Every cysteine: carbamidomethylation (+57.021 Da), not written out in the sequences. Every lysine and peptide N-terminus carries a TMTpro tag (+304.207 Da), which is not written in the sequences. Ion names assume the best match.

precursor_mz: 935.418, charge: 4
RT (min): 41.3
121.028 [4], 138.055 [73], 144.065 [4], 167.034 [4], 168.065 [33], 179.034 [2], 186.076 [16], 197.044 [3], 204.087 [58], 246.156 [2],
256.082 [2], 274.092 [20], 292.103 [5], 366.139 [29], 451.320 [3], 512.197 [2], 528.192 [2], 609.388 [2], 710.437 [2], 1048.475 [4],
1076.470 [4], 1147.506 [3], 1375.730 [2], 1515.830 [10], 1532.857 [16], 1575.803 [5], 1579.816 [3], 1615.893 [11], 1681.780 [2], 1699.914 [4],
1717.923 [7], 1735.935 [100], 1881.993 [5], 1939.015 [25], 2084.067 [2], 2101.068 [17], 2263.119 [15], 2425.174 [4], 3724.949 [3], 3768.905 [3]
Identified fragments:
mz,ion
451.320,y1 +K
609.388,y3 +SA
710.437,y4 +T
138.055,ox HexNAc fragment
144.065,ox HexNAc fragment
168.065,ox HexNAc-2H2O
186.076,ox HexNAc-H2O
204.087,ox HexNAc
274.092,ox NeuAc-H2O
292.103,ox NeuAc
366.139,ox HexHexNAc
512.197,ox HexHexNAcFuc
528.192,ox Hex2HexNAc
1532.857,Y0
1735.935,Y1
1881.993,Y1+Fuc
1939.015,Y2
2101.068,Y3
2263.119,Y4
2425.174,Y5
Assignment: EQNFTSAK with an N-glycan of about 2206 Da, composition not settled (prob. 90%)

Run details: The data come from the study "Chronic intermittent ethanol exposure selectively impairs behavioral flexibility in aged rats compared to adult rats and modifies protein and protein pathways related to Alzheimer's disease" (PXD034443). This sample is of Rattus norvegicus origin. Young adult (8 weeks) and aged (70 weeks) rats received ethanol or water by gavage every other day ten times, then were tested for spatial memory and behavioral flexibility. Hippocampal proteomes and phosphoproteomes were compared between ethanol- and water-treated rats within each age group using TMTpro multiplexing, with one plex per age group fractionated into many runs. Sample details: material: hippocampus; time: aged (70 weeks old at start); tmt mix: ethanol gavage and water gavage rats; fraction: 18. Enzymatic digestion was performed using trypsin. Measured on Q Exactive HF.